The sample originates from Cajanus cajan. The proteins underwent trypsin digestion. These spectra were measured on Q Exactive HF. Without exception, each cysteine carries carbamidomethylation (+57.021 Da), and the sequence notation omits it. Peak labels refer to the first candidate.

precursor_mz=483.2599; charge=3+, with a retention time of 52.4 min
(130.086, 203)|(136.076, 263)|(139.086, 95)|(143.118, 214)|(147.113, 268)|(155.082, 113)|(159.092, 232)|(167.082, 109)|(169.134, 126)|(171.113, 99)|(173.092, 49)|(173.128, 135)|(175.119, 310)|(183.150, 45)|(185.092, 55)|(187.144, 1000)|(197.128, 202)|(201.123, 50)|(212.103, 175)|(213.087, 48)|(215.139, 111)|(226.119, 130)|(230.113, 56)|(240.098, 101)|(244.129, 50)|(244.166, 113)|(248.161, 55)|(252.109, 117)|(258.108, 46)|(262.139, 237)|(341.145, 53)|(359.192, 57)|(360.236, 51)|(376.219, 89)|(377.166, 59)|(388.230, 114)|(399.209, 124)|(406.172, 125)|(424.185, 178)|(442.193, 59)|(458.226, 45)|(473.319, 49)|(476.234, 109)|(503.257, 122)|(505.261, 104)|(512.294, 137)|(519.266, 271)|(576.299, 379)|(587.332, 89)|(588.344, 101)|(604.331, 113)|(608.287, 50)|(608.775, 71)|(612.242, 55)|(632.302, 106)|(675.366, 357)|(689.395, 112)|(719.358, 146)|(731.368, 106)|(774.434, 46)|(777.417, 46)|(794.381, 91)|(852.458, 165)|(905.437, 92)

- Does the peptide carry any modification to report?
  Negative.

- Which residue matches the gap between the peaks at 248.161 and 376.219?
  Difference 128.058, in line with glutamine (Q) (residue mass 128.059).

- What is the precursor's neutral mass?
  A neutral mass of 1446.758 Da follows from (m/z − 1.00728) × 3.

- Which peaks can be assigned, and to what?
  [(147.113, "y1"), (248.161, "y2"), (376.219, "y3"), (505.261, "y4"), (576.299, "y5"), (675.366, "y6"), (774.434, "y7"), (258.108, "b3"), (130.086, "y1-NH3"), (359.192, "y3-NH3"), (244.129, "y4-H2O(2+)"), (240.098, "b3-H2O"), (341.145, "b4-H2O"), (442.193, "b5-H2O"), (173.092, "a2"), (230.113, "a3")]

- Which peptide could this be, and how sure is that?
  EAGTTITVVAEQTK [confident]
Probable second peptide in the scan: TLQEAWDKVDDK [z=3] - b2 215.139, y2 262.139, y3 377.166, y4 476.234, y5 604.331, y6 719.358, y7 905.437